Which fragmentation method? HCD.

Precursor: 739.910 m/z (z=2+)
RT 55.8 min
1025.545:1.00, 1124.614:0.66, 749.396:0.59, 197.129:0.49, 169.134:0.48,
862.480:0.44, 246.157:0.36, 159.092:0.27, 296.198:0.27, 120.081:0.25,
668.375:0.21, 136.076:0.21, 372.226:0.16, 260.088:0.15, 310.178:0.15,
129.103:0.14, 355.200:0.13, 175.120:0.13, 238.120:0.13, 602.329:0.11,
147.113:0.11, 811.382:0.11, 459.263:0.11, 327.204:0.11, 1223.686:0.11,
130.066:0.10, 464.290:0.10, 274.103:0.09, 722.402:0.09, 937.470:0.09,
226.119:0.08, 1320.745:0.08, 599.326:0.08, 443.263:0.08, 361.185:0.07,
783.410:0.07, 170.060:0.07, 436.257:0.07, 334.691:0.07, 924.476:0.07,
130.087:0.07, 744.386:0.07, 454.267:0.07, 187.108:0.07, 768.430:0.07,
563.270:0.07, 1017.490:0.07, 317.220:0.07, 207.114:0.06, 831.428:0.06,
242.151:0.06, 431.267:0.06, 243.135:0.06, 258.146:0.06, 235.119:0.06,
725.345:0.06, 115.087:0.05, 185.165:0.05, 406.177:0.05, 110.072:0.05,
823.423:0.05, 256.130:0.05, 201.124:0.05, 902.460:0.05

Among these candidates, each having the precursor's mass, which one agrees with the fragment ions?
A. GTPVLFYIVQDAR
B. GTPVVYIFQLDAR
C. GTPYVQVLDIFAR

(B)
Matched b and y ions per candidate: 8 for A, 13 for B and 5 for C.

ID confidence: almost certain, 99%
Peak identities: 175.120 [y1+ +R], 246.157 [y2+ +A], 361.185 [y3+ +D], 602.329 [y5+ +QL], 749.396 [y6+ +F], 862.480 [y7+ +I], 1025.545 [y8+ +Y], 1124.614 [y9+ +V], 1223.686 [y10+ +V], 1320.745 [y11+ +P], 256.130 [b3+ +GTP], 355.200 [b4+ +V], 454.267 [b5+ +V], 238.120 [b3-H2O+], 436.257 [b5-H2O+], 599.326 [b6-H2O+], 327.204 [a4+], 169.134 [int PV-CO], 197.129 [int PV], 242.151 [int QL], 296.198 [int PVV], 459.263 [int PVVY], 120.081 [imm F], 136.076 [imm Y]